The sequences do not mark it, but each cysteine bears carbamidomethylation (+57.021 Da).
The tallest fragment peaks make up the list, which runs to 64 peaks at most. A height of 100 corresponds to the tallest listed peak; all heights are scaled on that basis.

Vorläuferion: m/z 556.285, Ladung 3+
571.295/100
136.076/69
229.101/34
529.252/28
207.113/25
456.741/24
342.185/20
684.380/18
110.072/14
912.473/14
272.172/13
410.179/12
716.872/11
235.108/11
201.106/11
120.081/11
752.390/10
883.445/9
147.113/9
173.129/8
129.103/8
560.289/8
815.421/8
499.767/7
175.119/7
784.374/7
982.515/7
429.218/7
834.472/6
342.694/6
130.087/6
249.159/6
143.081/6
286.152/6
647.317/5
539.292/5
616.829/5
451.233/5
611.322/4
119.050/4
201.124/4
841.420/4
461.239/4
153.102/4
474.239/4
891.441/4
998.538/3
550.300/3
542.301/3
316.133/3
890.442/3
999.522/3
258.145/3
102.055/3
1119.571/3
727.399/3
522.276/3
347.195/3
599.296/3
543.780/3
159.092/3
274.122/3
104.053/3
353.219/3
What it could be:
* YAAELHVVHWNAEK - almost certain, 99%
Formula: C77H111N21O21
Monoisotopic mass: 1665.8263 Da
Matched intensity: 35%
Bonds covered: 11 of 13
Protein match: Carbonic anhydrase (CA13, A0A1D5NX31)
Neutral mass: 1665.833 Da
Order not shown by the fragments: A3-E4, A12-E13
Ion assignments:
  102.055 imm(E)
  110.072 imm(H)
  129.103 y1-H2O
  130.087 y1-NH3
  136.076 imm(Y)
  147.113 y1
  159.092 imm(W)
  207.113 a2
  235.108 b2
  258.145 y2-H2O
  347.195 y3
  451.233 internal-AELH
  461.239 y4
  560.289 y9^2
  616.829 y10^2
  647.317 y5
  716.872 y12^2
  752.390 y13^2
  784.374 y6
  883.445 y7
  982.515 y8
  1119.571 y9

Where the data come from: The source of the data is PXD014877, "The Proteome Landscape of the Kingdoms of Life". Sample conditions: organism: Gallus gallus; fraction: high-pH fraction 7. The protease used was trypsin. The instrument in this experiment was Q Exactive; ions were fragmented by HCD.